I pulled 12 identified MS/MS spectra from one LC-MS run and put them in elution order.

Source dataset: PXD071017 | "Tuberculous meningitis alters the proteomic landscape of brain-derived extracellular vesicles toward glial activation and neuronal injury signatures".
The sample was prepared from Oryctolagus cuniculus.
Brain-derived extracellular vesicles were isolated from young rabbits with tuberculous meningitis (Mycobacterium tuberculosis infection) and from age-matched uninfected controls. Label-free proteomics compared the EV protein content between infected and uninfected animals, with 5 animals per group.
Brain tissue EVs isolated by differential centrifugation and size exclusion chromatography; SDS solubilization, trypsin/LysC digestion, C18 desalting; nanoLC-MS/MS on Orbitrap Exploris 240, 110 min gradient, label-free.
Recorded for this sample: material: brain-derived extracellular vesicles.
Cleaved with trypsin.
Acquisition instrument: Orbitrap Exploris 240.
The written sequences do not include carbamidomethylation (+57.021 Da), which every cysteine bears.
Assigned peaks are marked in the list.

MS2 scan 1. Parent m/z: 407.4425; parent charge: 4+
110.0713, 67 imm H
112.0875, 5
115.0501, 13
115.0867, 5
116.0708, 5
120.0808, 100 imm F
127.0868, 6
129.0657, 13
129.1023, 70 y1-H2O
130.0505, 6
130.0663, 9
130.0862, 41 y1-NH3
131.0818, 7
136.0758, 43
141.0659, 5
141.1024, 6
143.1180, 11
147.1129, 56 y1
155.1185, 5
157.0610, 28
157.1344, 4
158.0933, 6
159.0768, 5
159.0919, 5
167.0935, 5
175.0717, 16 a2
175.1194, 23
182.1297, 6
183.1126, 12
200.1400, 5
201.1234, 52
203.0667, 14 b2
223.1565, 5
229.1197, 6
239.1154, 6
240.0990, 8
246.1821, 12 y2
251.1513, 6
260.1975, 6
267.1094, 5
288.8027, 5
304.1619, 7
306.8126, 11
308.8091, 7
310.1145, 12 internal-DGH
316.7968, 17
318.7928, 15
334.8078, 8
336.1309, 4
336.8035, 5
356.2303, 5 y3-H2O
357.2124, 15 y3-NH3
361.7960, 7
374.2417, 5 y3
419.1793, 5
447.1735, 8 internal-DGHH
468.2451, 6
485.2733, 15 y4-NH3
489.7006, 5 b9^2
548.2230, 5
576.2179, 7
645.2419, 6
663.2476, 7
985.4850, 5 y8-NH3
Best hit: SDIDGHHESFQQVK
Match probability: 90%
Calculated mass: 1625.7434 Da
Bonds covered: 5 of 13

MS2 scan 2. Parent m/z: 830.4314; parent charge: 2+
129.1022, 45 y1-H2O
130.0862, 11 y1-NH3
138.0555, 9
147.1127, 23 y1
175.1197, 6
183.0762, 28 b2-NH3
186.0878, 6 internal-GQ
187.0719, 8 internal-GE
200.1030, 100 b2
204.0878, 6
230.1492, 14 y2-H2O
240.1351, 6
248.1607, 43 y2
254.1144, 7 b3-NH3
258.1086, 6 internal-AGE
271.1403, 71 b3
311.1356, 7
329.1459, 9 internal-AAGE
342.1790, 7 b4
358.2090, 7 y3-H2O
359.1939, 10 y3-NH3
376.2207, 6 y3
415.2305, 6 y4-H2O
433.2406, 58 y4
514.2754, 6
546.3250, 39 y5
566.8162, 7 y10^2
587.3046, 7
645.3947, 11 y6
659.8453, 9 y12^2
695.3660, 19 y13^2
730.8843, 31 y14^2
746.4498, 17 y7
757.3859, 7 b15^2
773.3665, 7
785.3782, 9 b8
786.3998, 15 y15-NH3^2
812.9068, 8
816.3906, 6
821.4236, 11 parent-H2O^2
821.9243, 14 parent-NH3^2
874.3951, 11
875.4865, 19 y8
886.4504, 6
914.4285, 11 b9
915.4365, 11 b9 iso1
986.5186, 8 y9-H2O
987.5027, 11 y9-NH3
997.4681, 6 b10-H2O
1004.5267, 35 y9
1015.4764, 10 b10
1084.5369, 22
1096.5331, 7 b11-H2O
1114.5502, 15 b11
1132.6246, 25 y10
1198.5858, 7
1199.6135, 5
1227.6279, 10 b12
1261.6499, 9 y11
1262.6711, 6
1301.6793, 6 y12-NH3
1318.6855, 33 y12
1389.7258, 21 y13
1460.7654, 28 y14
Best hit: AQAAGEKEETVLGQTK
Match probability: 99%
Calculated mass: 1658.8475 Da
Bonds covered: 14 of 15

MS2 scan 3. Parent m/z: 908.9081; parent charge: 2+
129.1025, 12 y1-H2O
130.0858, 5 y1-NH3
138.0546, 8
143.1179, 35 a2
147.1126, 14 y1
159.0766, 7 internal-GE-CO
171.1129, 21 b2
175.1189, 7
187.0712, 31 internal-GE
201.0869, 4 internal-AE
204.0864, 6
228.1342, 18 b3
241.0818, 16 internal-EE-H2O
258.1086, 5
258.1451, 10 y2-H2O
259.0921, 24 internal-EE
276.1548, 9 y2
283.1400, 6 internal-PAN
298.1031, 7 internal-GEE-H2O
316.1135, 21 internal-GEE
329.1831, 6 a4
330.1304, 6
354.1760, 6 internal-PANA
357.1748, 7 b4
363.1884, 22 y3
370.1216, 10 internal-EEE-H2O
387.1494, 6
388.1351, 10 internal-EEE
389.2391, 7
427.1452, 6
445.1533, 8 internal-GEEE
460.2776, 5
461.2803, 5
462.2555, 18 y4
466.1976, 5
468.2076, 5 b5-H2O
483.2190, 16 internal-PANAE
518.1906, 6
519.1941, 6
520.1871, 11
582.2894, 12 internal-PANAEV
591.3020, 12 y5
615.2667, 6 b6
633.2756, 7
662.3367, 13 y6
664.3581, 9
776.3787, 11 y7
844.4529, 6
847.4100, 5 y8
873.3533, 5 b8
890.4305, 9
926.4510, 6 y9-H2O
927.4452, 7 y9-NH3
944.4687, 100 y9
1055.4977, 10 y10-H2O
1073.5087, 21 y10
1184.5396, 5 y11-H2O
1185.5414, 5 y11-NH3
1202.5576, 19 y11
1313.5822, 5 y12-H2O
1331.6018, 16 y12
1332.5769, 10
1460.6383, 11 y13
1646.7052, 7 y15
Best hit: AVGEEEEEPANAEVSEK
Match probability: 99%
Calculated mass: 1815.8010 Da
Bonds covered: 15 of 16

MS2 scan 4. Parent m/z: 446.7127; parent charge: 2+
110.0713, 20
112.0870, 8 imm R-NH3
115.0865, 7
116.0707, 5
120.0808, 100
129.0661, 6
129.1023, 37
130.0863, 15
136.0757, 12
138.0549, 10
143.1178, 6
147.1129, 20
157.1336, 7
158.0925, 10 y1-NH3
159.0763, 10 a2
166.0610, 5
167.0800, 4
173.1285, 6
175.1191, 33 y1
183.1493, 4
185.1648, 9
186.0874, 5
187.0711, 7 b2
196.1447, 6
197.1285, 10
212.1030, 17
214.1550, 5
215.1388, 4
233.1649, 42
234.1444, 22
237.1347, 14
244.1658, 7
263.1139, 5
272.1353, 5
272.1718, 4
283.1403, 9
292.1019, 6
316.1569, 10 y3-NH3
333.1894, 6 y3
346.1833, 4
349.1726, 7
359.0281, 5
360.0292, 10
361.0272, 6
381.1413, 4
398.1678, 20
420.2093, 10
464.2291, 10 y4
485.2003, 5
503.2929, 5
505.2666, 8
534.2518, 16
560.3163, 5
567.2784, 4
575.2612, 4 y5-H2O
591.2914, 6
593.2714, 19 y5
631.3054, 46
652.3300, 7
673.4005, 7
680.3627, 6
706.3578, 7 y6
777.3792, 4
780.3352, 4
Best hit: DAIEMASR
Match probability: 99%
Calculated mass: 891.4120 Da
Bonds covered: 5 of 7
Apparently also in the isolation window: LFPNADSK/2 at m/z 446.23, with y1 147.1129, y2 234.1444, y3 349.1726, y4 420.2093, y5 534.2518, y6 631.3054

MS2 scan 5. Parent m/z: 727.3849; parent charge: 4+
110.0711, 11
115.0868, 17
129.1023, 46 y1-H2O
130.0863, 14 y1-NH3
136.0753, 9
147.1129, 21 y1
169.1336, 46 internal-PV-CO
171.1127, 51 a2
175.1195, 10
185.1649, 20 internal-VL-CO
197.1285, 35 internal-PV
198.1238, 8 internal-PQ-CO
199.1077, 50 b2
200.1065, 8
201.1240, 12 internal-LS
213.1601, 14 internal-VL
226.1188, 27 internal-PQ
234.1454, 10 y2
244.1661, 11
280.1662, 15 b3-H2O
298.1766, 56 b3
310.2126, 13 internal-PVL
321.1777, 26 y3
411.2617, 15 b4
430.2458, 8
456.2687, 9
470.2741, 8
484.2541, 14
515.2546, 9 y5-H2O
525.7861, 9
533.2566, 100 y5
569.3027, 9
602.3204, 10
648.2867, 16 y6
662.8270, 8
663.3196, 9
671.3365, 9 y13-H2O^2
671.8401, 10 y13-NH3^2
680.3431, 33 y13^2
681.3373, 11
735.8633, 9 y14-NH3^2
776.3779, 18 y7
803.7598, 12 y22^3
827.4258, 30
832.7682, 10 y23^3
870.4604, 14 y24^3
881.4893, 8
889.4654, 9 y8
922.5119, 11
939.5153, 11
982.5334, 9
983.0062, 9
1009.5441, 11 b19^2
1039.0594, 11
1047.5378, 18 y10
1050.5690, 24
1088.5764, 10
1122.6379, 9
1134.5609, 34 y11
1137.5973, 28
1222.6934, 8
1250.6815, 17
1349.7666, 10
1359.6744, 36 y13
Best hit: TPVLSPQRPLTTQQPQSGTLKDPDSSK
Match probability: 99%
Calculated mass: 2905.5145 Da
Bonds covered: 14 of 26

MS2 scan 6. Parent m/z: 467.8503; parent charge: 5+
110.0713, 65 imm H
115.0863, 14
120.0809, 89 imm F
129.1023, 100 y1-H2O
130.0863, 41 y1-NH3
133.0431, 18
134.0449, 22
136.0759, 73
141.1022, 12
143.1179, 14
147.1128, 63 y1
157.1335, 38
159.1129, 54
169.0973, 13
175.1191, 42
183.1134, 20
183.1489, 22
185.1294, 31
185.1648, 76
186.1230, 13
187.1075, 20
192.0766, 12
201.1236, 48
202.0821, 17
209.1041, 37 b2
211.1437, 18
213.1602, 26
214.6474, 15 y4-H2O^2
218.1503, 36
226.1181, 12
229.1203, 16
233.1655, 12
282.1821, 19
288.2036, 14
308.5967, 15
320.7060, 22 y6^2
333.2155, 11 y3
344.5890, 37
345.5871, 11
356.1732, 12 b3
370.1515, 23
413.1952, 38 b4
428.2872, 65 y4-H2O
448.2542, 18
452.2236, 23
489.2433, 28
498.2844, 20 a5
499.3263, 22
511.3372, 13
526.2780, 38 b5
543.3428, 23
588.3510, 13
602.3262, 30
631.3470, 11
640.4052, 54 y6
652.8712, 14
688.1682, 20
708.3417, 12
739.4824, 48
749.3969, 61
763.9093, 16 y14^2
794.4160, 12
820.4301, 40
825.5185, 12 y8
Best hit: AHFGLPSVEAEDKEGKPPISVK
Match probability: 90%
Calculated mass: 2334.2220 Da
Bonds covered: 9 of 21

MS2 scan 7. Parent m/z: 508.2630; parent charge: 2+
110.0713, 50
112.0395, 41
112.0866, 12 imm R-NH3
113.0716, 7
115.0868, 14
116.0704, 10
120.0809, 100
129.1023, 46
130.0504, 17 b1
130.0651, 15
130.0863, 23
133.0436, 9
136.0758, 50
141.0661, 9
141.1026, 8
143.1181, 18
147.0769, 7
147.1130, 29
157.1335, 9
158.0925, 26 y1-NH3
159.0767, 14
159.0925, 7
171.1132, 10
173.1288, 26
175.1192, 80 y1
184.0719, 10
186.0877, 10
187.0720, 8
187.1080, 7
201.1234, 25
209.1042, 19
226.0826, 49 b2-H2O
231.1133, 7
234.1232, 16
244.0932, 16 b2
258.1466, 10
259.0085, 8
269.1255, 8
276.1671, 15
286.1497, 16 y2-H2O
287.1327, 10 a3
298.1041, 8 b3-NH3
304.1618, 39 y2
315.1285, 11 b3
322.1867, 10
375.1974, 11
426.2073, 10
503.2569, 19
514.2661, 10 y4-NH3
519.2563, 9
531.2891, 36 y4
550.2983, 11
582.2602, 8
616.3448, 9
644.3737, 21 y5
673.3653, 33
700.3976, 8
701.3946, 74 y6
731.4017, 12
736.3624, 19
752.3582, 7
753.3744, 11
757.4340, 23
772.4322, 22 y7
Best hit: (+42.01)-SNAGLNLER
Match probability: 99%
Calculated mass: 1014.5094 Da
Bonds covered: 7 of 8
Apparently also in the isolation window: HALVEADIGIQAER/3 at m/z 507.94, with b2 209.1042, b3 322.1867, y3 375.1974, y4 503.2569, b5 550.2983, y5 616.3448, y6 673.3653, b7 736.3624

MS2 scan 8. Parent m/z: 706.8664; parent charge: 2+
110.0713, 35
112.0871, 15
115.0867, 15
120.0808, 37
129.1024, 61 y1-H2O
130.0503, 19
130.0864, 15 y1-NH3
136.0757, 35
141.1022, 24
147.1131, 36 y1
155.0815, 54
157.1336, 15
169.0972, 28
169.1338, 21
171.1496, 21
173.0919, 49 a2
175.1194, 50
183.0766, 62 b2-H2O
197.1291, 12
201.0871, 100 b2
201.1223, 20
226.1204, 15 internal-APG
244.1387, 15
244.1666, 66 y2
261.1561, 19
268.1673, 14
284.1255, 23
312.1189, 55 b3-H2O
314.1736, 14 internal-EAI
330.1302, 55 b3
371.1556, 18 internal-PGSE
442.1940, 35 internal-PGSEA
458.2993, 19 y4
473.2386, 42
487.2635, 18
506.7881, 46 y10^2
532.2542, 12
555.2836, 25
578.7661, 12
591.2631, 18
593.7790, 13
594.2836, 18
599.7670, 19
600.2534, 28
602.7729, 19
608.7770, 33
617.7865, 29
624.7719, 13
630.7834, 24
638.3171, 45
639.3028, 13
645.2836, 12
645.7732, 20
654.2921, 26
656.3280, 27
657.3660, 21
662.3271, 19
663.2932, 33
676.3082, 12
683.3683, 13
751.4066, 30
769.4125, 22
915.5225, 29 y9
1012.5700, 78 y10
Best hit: EAEAPGSEAITLPK
Match probability: 99%
Calculated mass: 1411.7195 Da
Bonds covered: 7 of 13

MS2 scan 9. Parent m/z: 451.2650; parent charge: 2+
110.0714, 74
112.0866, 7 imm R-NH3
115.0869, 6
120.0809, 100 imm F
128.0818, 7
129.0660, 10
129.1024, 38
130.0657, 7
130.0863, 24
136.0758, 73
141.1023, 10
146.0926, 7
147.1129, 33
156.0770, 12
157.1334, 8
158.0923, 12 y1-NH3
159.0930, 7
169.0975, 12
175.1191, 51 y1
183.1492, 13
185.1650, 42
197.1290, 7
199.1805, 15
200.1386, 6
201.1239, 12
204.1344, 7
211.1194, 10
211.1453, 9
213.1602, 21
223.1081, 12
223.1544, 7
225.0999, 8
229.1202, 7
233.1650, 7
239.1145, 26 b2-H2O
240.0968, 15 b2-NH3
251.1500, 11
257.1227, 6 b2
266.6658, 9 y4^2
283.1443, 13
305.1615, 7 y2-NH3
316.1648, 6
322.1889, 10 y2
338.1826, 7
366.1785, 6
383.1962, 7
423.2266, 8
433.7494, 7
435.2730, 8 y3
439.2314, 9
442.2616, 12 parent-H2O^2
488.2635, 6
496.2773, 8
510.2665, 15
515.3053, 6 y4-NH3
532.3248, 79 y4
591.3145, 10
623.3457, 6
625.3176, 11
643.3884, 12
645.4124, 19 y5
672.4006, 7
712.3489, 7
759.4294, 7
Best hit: QQIPIFR
Match probability: 99%
Calculated mass: 900.5181 Da
Bonds covered: 5 of 6

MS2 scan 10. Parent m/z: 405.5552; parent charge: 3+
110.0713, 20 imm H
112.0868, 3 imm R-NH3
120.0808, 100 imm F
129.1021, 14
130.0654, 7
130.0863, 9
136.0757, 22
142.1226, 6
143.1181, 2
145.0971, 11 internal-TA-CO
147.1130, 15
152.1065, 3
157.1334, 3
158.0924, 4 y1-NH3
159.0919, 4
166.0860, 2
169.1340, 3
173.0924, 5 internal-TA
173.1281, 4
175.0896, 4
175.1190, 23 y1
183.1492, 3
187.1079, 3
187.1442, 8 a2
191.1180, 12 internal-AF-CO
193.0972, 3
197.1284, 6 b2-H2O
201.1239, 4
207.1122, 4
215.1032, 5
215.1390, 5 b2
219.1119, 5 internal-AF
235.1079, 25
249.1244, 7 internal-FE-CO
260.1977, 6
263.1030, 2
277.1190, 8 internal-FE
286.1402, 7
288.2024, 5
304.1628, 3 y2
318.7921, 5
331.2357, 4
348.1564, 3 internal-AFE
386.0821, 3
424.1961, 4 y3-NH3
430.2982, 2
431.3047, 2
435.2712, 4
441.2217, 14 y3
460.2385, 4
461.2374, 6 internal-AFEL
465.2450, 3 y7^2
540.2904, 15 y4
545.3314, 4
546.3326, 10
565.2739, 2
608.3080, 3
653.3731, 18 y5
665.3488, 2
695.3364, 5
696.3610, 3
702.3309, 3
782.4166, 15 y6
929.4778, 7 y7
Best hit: LTAFELVHER
Match probability: 99%
Calculated mass: 1213.6455 Da
Bonds covered: 8 of 9

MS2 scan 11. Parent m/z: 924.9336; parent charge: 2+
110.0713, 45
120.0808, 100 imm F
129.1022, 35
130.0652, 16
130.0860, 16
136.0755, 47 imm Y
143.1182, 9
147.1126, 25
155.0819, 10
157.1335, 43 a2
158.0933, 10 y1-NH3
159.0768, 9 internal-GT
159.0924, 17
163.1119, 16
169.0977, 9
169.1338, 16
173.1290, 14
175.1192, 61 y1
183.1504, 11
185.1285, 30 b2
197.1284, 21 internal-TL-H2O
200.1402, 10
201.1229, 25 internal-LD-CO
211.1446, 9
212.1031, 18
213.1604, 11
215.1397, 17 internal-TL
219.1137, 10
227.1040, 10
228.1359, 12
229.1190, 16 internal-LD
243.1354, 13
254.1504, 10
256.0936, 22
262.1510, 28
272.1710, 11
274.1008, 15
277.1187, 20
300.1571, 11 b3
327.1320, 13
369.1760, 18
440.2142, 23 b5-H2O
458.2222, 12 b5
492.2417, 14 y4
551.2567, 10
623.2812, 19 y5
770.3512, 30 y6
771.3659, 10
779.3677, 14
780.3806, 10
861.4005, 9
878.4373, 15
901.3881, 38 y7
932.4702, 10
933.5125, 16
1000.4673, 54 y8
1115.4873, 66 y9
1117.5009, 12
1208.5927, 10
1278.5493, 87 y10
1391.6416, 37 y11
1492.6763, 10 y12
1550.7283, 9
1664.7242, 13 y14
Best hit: ALDGTLYDVMFMSTER
Match probability: 99%
Calculated mass: 1847.8434 Da
Bonds covered: 12 of 15

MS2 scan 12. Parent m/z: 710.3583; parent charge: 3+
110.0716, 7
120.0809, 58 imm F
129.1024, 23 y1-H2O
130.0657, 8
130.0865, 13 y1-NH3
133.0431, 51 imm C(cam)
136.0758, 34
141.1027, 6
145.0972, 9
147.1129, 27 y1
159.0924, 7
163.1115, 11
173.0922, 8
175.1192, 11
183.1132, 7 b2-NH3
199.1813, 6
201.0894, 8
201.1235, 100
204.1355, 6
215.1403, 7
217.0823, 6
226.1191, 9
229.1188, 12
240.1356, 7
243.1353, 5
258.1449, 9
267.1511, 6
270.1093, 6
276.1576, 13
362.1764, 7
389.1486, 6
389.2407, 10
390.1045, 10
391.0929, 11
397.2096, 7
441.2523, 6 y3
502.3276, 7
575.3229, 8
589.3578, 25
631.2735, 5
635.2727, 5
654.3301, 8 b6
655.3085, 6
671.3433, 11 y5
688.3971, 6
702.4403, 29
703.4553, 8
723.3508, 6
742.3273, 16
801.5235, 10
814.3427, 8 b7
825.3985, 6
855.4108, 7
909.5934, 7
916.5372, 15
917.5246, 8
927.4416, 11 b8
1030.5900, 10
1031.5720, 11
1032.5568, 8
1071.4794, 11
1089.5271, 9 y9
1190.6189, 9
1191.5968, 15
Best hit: KADNPQCLLGDFVTEFFK
Match probability: 90%
Calculated mass: 2128.0299 Da
Bonds covered: 7 of 17
Apparently also in the isolation window: DICNDVLSLLEK/2 at m/z 709.86, with b2 229.1188, y2 276.1576, b3 389.1486, y3 389.2407, y4 502.3276, y5 589.3578, y6 702.4403, y8 916.5372, y9 1030.5900, y10 1190.6189